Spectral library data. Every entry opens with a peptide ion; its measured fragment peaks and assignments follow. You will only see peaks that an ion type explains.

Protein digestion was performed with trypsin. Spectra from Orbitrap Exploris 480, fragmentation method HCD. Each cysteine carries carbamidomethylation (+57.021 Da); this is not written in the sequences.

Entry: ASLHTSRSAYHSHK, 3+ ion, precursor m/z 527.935
129.102	61	y1-H2O
130.086	53	y1-NH3
131.081	36	a2
136.076	11	Y immonium
147.113	57	y1
159.076	29	b2
197.103	22	internal HS-CO
225.098	43	internal HS
251.150	19	internal LH
254.150	15	b3-H2O
266.161	34	y2-H2O
284.172	44	y2
353.193	11	y3-H2O
371.203	30	y3
381.224	15	a4
409.219	11	b4
437.549	62	y11+++
475.243	14	y12+++
504.255	20	y13+++
521.930	26	p-H2O+++
536.767	14	y9++
578.286	40	y10-H2O++
587.291	91	y10++
606.299	16	b11++
640.811	14	b12-H2O++
646.816	48	y11-H2O++
649.815	18	b12++
655.821	100	y11++
712.363	29	y12++
718.344	11	b13++
755.879	20	y13++
1046.542	16	a10
1074.532	35	b10
1211.591	12	b11
ID confidence: secure